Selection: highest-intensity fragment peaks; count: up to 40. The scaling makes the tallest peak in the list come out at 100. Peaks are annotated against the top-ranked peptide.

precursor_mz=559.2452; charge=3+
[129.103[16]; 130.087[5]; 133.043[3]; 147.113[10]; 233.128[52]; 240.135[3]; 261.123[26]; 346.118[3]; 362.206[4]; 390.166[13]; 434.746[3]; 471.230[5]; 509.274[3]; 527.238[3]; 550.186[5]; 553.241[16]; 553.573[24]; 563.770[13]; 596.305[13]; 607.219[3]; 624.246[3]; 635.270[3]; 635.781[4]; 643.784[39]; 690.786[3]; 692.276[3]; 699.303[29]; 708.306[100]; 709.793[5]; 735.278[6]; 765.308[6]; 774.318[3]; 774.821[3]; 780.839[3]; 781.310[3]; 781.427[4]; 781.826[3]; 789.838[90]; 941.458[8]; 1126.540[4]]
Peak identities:
y1 147.113
y3 362.206
y4 509.274
y5 596.305
y7 781.427
y8 941.458
y8^2 471.230
y10 1126.540
y10^2 563.770
y11^2 643.784
y12^2 708.306
y13^2 789.838
b2 261.123
b3 390.166
b5 607.219
b6 735.278
b13^2 765.308
y1-H2O 129.103
y1-NH3 130.087
y11-NH3^2 635.270
y12-H2O^2 699.303
y13-H2O^2 780.839
b12-H2O^2 692.276
a2 233.128
p-H2O^3 553.241
p-NH3^3 553.573
int(C(+57.02)GQ) 346.118
immonium C(cam) 133.043
Peptide: PYEC(+57.02)GQC(+57.02)GKSFSQK
Certainty: near certain
Modifications: carbamidomethylation on C4 and carbamidomethylation on C7 | Elemental formula: C70H106N20O24S2 | Theoretical neutral mass: 1674.7130 Da | Precursor mass error: +0.4 ppm | Matched intensity: 93% | Observed mass: 1674.714 Da | Residues the ladder does not order: G8-K9, S12-Q13

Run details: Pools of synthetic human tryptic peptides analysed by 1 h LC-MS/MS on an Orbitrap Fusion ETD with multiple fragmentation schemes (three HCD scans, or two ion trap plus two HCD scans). Sample conditions: run type: standard. Fragmentation = HCD. The peptides are synthetic standards.